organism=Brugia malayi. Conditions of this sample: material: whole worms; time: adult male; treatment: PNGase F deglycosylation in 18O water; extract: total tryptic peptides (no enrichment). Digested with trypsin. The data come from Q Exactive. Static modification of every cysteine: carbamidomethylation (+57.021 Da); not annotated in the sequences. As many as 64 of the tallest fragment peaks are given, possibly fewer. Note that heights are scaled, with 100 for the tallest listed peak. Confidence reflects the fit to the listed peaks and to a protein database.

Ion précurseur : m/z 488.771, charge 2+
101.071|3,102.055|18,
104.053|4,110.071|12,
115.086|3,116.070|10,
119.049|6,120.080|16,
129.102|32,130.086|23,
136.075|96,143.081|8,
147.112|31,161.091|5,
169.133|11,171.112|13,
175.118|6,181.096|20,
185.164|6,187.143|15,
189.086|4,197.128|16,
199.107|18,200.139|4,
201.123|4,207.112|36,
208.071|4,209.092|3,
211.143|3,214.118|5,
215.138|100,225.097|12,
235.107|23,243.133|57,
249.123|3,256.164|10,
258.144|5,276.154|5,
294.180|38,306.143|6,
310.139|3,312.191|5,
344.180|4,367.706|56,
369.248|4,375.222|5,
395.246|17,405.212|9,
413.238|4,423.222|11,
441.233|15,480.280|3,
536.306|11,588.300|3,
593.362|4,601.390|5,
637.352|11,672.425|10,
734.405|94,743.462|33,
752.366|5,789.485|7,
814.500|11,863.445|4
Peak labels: 147.11 [y1 +K], 294.18 [y2 +F], 423.22 [y3 +E], 536.31 [y4 +L], 637.35 [y5 +T], 734.41 [y6 +P], 367.71 [y6^2], 863.45 [y7 +E], 243.13 [b2 +IE], 441.23 [b4 +PT], 129.10 [y1-H2O], 130.09 [y1-NH3], 405.21 [y3-H2O], 215.14 [a2], 312.19 [a3], 413.24 [a4], 171.11 [internal-PT-CO], 181.10 [internal-PT-H2O], 199.11 [internal-PT], 344.18 [internal-TLE], 588.30 [internal-PTLEF], 102.06 [Imm-E], 120.08 [Imm-F]
Candidate sequences:
1. IEPTLEFK (confidence 99%)
Modified residues: none
Calculated mass: 975.5277 Da
Matched intensity: 58%
From protein: glutamate dehydrogenase [NAD(P)(+)] (bma-gdh-1.1, A0A0K0JSW1)
Location: 472-479
Precursor neutral mass: 975.527 Da
Residues whose order the peaks leave open: none
Probable second peptide in the scan: YAAALLVEK, 2+, precursor 489.29. Ions: 235.11 [b2], 276.15 [y2], 306.14 [b3], 375.22 [y3], 601.39 [y5], 672.43 [y6], 743.46 [y7], 814.50 [y8]